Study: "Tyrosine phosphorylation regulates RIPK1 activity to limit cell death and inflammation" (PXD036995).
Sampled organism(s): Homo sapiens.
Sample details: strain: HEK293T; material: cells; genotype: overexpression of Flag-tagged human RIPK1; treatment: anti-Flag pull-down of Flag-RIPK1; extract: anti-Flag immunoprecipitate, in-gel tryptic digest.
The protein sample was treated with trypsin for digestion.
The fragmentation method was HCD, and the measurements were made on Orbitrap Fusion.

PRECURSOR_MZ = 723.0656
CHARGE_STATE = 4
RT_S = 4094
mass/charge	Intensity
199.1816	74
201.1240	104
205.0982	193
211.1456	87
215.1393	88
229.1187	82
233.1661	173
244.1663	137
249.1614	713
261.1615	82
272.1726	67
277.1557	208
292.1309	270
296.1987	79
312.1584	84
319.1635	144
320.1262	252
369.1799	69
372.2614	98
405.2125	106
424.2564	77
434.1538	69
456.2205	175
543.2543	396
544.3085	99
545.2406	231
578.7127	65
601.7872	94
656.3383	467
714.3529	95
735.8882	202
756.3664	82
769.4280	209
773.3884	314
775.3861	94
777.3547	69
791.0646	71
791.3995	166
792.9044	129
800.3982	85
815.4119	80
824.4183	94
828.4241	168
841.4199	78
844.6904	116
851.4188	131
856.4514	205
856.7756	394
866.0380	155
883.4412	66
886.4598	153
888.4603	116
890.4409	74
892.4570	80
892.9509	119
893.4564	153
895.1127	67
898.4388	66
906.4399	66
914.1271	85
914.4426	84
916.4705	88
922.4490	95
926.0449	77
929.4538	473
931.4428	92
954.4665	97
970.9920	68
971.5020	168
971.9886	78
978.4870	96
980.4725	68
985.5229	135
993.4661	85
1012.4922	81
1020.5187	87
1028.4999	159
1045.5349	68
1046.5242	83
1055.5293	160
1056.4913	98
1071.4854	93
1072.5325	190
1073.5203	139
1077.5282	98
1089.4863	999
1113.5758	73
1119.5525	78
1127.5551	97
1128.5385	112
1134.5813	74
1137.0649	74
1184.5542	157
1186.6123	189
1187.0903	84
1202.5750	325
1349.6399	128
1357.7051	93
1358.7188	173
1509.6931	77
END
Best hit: IYQLM[Oxidation]DHSNM[Oxidation]DC[Carbamidomethyl]FIC[Carbamidomethyl]C[Carbamidomethyl]ILSHGDK (secure)
Modifications: oxidation on M5, oxidation on M10, carbamidomethylation on C12, carbamidomethylation on C15 and carbamidomethylation on C16; Share of listed intensity explained: 36%; Bonds covered: 13 of 22; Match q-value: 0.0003; Protein: Caspase-8 (CASP8, Q14790); Location: 298-320; Neutral mass: 2888.233 Da
Annotated peaks: 249.16 a2 | 277.16 b2 | 319.16 y3 | 405.21 b3 | 434.15 internal IC[Carbamidomethyl]C[Carbamidomethyl] | 456.22 y4 | 543.25 y5 | 545.24 y9²⁺ | 601.79 y10²⁺ | 656.34 y6 | 769.43 y7 | 926.04 y22³⁺ | 929.45 y8 | 1071.49 y9-H2O | 1089.49 y9 | 1184.55 y10-H2O | 1202.58 y10 | 1349.64 y11 | 1509.69 y12